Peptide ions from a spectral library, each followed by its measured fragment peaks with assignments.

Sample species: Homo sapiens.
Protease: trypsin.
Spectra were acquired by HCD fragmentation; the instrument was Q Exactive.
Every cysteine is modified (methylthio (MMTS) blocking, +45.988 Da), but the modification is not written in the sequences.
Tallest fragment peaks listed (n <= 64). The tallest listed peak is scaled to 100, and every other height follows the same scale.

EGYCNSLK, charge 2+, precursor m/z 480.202
    70.066 60
    72.081 39
    74.061 5
    84.045 21 (imm. E-H2O)
    84.081 25 (imm. K-NH3)
    86.097 46 (imm. L/I)
    87.056 4 (imm. N)
    101.071 5
    102.055 12 (a1)
    110.072 12
    115.087 5
    120.081 31
    122.009 14
    129.102 25 (y1-H2O)
    130.086 15 (y1-NH3)
    136.076 100 (imm. Y)
    141.066 6
    147.112 28 (y1)
    149.023 5
    169.061 12 (b2-H2O)
    173.128 6
    175.087 6
    175.119 13
    186.124 4
    187.071 5 (b2)
    193.097 7
    201.123 12
    204.134 5
    219.149 4
    223.063 11
    226.119 10
    235.107 49
    239.088 8
    244.165 6
    251.067 4
    251.090 4
    253.141 6
    260.195 7 (y2)
    265.103 11
    267.120 4
    281.099 6
    288.679 5
    295.114 5
    299.061 8
    304.130 11
    309.131 5
    309.202 7
    332.124 7 (b3-H2O)
    341.184 11
    341.219 5
    347.228 8 (y3)
    349.700 45
    351.076 4 (int CNS)
    356.637 5
    438.271 15
    444.246 5 (y4-NH3)
    461.190 5
    461.269 11 (y4)
    461.695 7
    473.283 16
    584.312 5
    601.339 13
    610.268 23 (y5)
    698.394 34
How sure: almost certain

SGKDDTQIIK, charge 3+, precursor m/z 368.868
    84.045 35 (imm. Q-NH3)
    84.082 66 (imm. K-NH3)
    85.027 14
    86.097 100 (imm. L/I)
    88.040 4 (imm. D)
    90.092 11
    101.060 11
    101.072 17 (imm. Q)
    102.055 7
    104.053 2
    110.072 13
    117.066 4 (a2)
    120.081 18
    129.094 4
    129.103 79 (y1-H2O)
    130.087 39 (y1-NH3)
    136.076 13
    141.103 2
    145.061 5 (b2)
    145.123 10
    147.113 59 (y1)
    149.024 4
    165.071 2
    167.056 8
    173.129 9
    175.119 16
    186.124 10
    189.088 3
    196.145 3
    197.129 4
    199.181 11
    217.082 2
    232.141 4
    233.165 3
    234.146 3
    255.146 4 (b3-H2O)
    257.003 16
    260.197 21 (y2)
    273.081 8
    274.970 3
    275.076 4
    288.635 3
    293.072 2
    299.062 5
    302.142 3
    303.216 4
    327.079 67
    338.181 5
    350.955 4
    373.282 9 (y3)
    388.182 4 (b4)
    416.176 3 (int GKDD)
    484.315 13 (y4-NH3)
    503.207 10 (b5)
    586.245 4 (b6-H2O)
    623.313 4
    815.414 3 (y7-NH3)
How sure: almost certain

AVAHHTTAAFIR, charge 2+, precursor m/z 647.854
    110.071 100 (imm. H)
    129.102 27
    136.086 8
    147.112 11
    158.963 40
    164.081 9
    175.119 45 (y1)
    181.108 26 (int AH-CO)
    209.103 14 (int AH)
    239.112 8 (int HT)
    275.125 8 (int HH)
    351.212 35 (a4)
    379.208 26 (b4)
    449.748 10 (y8-H2O++)
    458.752 13 (y8++)
    500.242 31
    518.279 9 (y9-H2O++)
    527.277 16 (y9++)
    562.800 15 (y10++)
    604.322 10
    638.301 11
    638.842 15 (parent-H2O++)
    678.389 16 (y6)
    779.439 96 (y7)
    789.416 9
    790.413 13
    891.477 12
    916.500 94 (y8)
    917.490 34
How sure: almost certain